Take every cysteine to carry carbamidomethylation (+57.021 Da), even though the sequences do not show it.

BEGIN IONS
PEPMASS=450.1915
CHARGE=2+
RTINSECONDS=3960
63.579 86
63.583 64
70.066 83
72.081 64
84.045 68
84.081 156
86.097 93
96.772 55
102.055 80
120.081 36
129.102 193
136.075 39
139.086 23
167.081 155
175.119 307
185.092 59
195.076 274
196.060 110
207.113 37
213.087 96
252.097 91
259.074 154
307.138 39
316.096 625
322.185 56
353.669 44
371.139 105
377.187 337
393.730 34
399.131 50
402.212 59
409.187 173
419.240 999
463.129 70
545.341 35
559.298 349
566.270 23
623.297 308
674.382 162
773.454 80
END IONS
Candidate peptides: {"EM(ox)GM(ox)PFR": "99%"}
Calculated monoisotopic mass: 898.3677 Da
Precursor mass error: +0.8 ppm
Matched intensity: 56%
Order taken from the database: E1-M2
Peak annotations: 70.066: immonium P, 84.045: immonium E-H2O, 102.055: a(1), 120.081: immonium F, 175.119: y(1), 213.087: b(2)-CH4SO, 259.074: b(2)-H2O, 316.096: b(3)-H2O, 322.185: y(2), 402.212: y(3)-NH3, 419.240: y(3), 463.129: b(4)-H2O, 559.298: y(5)-CH4SO, 566.270: y(4), 623.297: y(5)

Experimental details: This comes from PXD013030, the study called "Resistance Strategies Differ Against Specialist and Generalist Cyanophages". Enzyme: trypsin. Measured on Q Exactive (HCD).